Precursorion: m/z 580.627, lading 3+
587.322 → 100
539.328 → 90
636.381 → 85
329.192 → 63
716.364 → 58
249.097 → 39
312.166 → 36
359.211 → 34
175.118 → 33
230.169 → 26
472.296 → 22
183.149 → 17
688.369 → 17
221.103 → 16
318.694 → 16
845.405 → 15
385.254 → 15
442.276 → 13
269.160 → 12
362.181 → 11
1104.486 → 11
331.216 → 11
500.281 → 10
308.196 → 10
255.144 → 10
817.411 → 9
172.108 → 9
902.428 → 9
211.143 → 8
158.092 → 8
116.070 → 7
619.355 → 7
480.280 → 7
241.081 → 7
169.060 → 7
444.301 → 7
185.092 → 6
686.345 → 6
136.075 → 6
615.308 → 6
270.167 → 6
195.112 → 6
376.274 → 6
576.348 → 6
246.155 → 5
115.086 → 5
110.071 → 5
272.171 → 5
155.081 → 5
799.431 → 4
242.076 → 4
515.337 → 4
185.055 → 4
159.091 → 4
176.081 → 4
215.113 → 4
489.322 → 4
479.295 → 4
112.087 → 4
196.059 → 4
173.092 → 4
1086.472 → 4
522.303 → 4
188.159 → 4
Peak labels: 175.118: y1 +R, 329.192: y3 +PG, 442.276: y4 +L, 539.328: y5 +P, 270.167: y5²⁺, 636.381: y6 +P, 318.694: y6²⁺, 359.211: b1 +[TMT6plex]-E, 472.296: b2 +L, 587.322: b3 +D, 716.364: b4 +E, 845.405: b5 +E, 902.428: b6 +G, 1104.486: b8 +SD, 158.092: y1-NH3, 215.113: y2-NH3, 312.166: y3-NH3, 522.303: y5-NH3, 619.355: y6-NH3, 1086.472: b8-H2O, 331.216: a1, 444.301: a2, 688.369: a4, 817.411: a5, 155.081: PG internal, 183.149: PL-CO internal, 195.112: PP internal, 211.143: PL internal, 308.196: PPL internal, 112.087: immonium R-NH3, 230.169: intact tag
Proposed sequence: [TMT6plex]-ELDEEGSDPPLPGR
Certainty: high
Mods: a TMT 6/10/11-plex tag on the N-terminus; Chemical formula: C71[13C]4H119N18[15N]O28; Share of listed intensity explained: 75%; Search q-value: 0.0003; Protein match: Protein cholesin (CHLSN, Q9BRJ6); Location: 169-182; Order not shown by the fragments: S7-D8, P12-G13

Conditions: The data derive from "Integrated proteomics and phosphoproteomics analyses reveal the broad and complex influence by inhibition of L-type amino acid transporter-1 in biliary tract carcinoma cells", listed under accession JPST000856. The biological material was derived from Homo sapiens. Recorded for this sample: strain: KKU-100; material: biliary tract cancer cells; extract: whole proteome. Proteins were proteolysed with trypsin. Instrument | Q Exactive.